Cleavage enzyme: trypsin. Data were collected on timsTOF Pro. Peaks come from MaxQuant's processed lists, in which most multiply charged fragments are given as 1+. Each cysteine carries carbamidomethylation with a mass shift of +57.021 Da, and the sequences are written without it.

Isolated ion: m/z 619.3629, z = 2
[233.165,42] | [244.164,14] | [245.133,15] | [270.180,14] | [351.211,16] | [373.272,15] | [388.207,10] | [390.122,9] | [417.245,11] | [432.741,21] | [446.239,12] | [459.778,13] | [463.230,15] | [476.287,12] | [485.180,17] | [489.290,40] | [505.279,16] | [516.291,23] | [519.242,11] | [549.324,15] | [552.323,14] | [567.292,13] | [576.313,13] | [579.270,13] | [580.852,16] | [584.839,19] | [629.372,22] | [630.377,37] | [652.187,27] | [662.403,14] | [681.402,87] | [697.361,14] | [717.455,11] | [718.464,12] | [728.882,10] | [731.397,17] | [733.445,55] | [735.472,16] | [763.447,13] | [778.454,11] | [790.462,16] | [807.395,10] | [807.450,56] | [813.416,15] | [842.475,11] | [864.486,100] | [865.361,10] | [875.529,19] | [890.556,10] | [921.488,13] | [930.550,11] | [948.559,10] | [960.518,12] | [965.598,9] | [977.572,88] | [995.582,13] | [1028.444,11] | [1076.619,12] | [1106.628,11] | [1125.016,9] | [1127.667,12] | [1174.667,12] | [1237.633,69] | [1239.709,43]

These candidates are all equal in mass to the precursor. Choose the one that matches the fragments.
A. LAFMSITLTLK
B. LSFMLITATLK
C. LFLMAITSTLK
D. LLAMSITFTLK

C. Match counts for b and y ions: 1 for A, 0 for B, 10 for C and 2 for D.

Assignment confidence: high, 99%
Marked peaks: y5 = 549.324 | y6 = 662.403 | y7 = 733.445 | y8 = 864.486 | y8(2+) = 432.741 | y9 = 977.572 | y9(2+) = 489.290 | b4 = 505.279 | b5 = 576.313 | b7 = 790.462 | y10-18 = 1106.628 | b9-18 = 960.518 | a2 = 233.165